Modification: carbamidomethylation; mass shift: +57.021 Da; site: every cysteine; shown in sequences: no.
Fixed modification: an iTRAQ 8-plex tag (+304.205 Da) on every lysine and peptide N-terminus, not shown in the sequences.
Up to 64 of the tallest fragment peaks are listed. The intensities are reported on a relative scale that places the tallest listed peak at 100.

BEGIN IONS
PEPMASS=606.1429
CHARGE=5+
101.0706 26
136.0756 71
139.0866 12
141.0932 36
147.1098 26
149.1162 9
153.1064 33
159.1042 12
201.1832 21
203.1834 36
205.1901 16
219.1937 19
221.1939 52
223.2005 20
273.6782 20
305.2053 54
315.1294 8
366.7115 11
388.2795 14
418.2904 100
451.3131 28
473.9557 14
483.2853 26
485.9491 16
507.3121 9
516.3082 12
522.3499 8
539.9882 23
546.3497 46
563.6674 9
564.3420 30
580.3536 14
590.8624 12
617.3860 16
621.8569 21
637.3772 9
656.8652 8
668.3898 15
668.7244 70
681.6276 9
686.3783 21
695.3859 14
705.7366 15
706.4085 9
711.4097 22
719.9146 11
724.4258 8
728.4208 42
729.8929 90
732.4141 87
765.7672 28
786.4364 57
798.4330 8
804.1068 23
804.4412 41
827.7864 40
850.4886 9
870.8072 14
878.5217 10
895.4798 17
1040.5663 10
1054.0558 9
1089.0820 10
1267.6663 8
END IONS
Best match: LQADYQKLSEDKDEK
Match confidence: 99%
Chemical formula: C105[13C]28H220N32[15N]4O42; Calculated monoisotopic mass: 3025.7007 Da; Error: -7.4 ppm; Residues the ladder does not order: none
Fragment annotation: 101.0706 (imm. Q), 136.0756 (imm. Y), 305.2053 (cleaved tag), 315.1294 (internal QAD), 418.2904 (b1), 451.3131 (y1), 546.3497 (b2), 564.3420 (y4++), 580.3536 (y2), 617.3860 (b3), 621.8569 (y5++), 668.7244 (y9+++), 686.3783 (y6++), 695.3859 (y3), 711.4097 (y10+++), 719.9146 (b7-NH3++), 724.4258 (internal YQK), 728.4208 (b7++), 729.8929 (y7++), 732.4141 (b4), 765.7672 (y11+++), 786.4364 (y8++), 804.1068 (y12+++), 804.4412 (y12+++ 13C), 827.7864 (y13+++), 895.4798 (b5)

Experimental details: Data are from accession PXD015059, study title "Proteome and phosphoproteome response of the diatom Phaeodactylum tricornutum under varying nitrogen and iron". The sample was prepared from Phaeodactylum tricornutum. The sample: material: cells; fraction: fraction 2. The peptides were measured on LTQ Orbitrap Velos.